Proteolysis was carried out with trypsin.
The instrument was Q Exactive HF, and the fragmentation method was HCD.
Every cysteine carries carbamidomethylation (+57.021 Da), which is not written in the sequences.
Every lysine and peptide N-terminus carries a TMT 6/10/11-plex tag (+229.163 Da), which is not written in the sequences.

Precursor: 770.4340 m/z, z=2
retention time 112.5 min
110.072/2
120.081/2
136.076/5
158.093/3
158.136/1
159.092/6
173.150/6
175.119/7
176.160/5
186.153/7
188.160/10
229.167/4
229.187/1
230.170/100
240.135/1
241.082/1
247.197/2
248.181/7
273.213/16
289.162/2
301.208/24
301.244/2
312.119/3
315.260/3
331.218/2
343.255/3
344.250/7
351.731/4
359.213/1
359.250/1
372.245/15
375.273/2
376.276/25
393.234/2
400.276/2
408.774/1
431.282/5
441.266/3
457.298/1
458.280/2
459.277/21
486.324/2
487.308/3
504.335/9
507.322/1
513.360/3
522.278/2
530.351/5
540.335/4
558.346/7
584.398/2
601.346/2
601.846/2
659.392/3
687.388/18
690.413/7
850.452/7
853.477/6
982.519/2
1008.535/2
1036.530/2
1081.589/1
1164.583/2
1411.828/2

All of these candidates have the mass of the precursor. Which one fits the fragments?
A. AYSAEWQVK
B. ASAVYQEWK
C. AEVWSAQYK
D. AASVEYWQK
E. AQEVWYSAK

Answer D: AASVEYWQK. Matched fragment ions of the b and y series: 3 for A, 7 for B, 3 for C, 14 for D and 3 for E.

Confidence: near certain, 99%
Fragment matches:
136.076,immonium Y
159.092,immonium W
230.170,whole tag
273.213,a1
301.208,b1
344.250,a2
359.250,y1-NH3
372.245,b2
376.276,y1
431.282,a3
441.266,b3-H2O
459.277,b3
486.324,y2-H2O
487.308,y2-NH3
504.335,y2
530.351,a4
540.335,b4-H2O
558.346,b4
659.392,a5
687.388,b5
690.413,y3
850.452,b6
853.477,y4
982.519,y5
1008.535,a7
1036.530,b7
1081.589,y6
1164.583,b8